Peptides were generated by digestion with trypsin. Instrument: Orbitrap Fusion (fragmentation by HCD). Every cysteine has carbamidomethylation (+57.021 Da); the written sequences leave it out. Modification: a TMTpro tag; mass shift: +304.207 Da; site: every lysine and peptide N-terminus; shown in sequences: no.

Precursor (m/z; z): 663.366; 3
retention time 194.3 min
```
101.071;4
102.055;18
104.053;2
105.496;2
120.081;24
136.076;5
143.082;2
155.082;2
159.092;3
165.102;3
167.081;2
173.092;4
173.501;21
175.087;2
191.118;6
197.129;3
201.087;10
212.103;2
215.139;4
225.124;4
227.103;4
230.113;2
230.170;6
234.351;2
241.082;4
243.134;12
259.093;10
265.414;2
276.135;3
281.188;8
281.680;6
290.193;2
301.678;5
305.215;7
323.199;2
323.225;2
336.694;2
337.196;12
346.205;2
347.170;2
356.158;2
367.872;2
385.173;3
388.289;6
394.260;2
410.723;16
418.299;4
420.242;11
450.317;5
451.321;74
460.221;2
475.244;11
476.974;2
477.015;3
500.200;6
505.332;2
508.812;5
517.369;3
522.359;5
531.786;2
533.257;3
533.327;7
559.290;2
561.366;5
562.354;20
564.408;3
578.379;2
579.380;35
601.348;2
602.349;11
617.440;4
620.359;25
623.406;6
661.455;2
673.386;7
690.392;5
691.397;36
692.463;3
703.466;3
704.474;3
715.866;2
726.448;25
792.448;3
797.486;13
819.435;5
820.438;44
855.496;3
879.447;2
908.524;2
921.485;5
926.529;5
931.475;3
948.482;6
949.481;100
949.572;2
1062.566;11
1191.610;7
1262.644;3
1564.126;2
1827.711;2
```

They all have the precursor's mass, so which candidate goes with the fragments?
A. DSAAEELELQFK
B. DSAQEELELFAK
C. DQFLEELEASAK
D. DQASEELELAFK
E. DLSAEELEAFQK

DLSAEELEAFQK, option E. Ion types: b and y; matched: 4 for A, 3 for B, 3 for C, 2 for D and 15 for E.

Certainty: confident, 99%
Peak labels:
b6: 949.48
y1: 451.32
b5: 820.44
b4: 691.40
y2: 579.38
y3: 726.45
b3: 620.36
immonium F: 120.08
y2-NH3: 562.35
immonium E: 102.06
y4: 797.49
EL internal: 243.13
b1: 420.24
b7: 1062.57
b3-H2O: 602.35
EE internal: 259.09
AE internal: 201.09
whole tag: 305.22
b2: 533.33
b4-H2O: 673.39
b8: 1191.61
y2-NH3^2: 281.68
y5: 926.53
a6: 921.49
y2-H2O: 561.37
immonium Q: 101.07
AE-CO internal: 173.09
EE-H2O internal: 241.08
EL-CO internal: 215.14
EL-H2O internal: 225.12
b9: 1262.64
a5: 792.45
b6-H2O: 931.48
FQ internal: 276.14
y2^2: 290.19
y5-H2O: 908.52
a2: 505.33
AFQ internal: 347.17